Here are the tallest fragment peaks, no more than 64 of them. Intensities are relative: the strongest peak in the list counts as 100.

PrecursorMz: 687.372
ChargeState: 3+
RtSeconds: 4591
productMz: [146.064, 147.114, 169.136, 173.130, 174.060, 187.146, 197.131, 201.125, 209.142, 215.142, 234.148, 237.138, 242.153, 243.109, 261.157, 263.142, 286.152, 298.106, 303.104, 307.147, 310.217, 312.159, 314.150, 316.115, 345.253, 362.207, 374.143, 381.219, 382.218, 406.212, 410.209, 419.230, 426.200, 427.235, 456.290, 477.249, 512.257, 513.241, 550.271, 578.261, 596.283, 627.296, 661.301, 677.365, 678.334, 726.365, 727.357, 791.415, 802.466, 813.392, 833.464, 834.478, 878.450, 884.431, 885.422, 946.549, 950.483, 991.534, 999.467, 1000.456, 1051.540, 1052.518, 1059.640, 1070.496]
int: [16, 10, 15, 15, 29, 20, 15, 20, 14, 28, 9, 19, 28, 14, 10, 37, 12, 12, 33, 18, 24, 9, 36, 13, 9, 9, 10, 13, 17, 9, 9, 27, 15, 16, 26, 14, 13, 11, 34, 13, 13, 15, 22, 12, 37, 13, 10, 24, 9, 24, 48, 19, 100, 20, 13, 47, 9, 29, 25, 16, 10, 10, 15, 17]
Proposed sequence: LTLQPVDNSTISLQMGTNK
Match confidence: high
Mods: none
Formula: C87H150N24O31S
Share of listed intensity explained: 35%
Protein match: Calponin-3 (CNN3, Q15417)
Observed mass: 2059.094 Da
Fragment annotation:
147.114 y1 +K
261.157 y2 +N
362.207 y3 +T
419.230 y4 +G
550.271 y5 +M
678.334 y6 +Q
791.415 y7 +L
878.450 y8 +S
991.534 y9 +I
215.142 b2 +LT
456.290 b4 +LQ
661.301 y6-NH3
197.131 b2-H2O
310.217 b3-H2O
187.146 a2
312.159 int. PVD
426.200 int. PVDN

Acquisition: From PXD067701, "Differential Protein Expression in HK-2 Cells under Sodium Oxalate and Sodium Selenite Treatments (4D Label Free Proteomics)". Organism of origin: Homo sapiens. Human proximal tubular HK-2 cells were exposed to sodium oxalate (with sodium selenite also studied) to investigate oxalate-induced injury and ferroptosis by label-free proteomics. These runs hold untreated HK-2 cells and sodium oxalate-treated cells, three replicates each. Conditions of this sample: strain: HK-2; material: cells. Digestion was done with trypsin. Peptides were fragmented with HCD and the spectra were recorded on Q Exactive.